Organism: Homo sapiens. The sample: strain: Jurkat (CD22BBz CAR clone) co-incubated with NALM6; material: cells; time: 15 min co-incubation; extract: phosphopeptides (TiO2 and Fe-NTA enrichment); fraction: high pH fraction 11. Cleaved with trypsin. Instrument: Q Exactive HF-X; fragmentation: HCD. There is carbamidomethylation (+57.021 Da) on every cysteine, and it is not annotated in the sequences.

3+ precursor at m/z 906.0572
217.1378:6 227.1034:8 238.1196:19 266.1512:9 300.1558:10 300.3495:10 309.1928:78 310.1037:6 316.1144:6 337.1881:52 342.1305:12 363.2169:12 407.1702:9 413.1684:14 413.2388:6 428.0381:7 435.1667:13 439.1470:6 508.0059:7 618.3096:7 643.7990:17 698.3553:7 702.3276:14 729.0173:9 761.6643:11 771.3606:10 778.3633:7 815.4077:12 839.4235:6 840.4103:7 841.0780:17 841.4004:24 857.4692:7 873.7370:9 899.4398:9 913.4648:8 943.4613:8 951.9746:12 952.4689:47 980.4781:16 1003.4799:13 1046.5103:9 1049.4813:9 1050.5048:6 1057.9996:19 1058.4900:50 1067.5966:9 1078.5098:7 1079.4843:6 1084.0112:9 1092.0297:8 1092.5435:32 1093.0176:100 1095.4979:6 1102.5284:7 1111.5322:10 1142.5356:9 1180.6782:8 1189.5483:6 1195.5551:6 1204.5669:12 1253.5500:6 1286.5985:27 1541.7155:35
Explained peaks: 1067.5966 y8, 1180.6782 y9, 1003.4799 y16²⁺, 300.1558 b3, 1095.4979 y18-H3PO4²⁺
ID: IGEEDS[Phospho]T[Phospho]DDEDGLLEEHK[Label:2H(4)]EFLK[Label:2H(4)]
Probability: 55%